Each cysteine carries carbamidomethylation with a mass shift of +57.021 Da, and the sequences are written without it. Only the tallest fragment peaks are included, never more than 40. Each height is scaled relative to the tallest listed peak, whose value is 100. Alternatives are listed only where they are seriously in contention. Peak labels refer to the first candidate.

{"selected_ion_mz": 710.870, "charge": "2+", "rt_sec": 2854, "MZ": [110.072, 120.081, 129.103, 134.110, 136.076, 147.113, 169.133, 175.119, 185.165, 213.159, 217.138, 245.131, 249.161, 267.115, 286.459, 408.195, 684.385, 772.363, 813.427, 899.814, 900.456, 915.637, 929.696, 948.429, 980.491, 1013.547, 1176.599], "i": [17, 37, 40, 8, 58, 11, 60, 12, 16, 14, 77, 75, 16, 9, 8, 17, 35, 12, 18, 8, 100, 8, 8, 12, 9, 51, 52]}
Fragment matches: 147.11 (y(1)+), 684.39 (y(5)+), 813.43 (y(6)+), 900.46 (y(7)+), 1013.55 (y(8)+), 1176.60 (y(9)+), 245.13 (b(2)+), 408.20 (b(3)+), 129.10 (y(1)-H2O+), 217.14 (a(2)+), 120.08 (Imm-F), 136.08 (Imm-Y)
Plausible peptides:
#1 IMYLSEAYFRK (confidence 99%)
Modified residues: none
Elemental formula: C67H101N15O17S
Calculated mass: 1419.7221 Da
Explained intensity: 72%
Backbone bonds with an ion: 6 of 10
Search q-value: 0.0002
From protein: Sulfide:quinone oxidoreductase, mitochondrial (SQOR, Q9Y6N5)
Location: 208-218
Taxon: Homo sapiens

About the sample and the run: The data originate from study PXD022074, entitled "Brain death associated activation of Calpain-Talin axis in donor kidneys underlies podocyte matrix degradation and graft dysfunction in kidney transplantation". Origin (species): Homo sapiens. Cleavage enzyme: trypsin. The mass spectrometer was Q Exactive HF.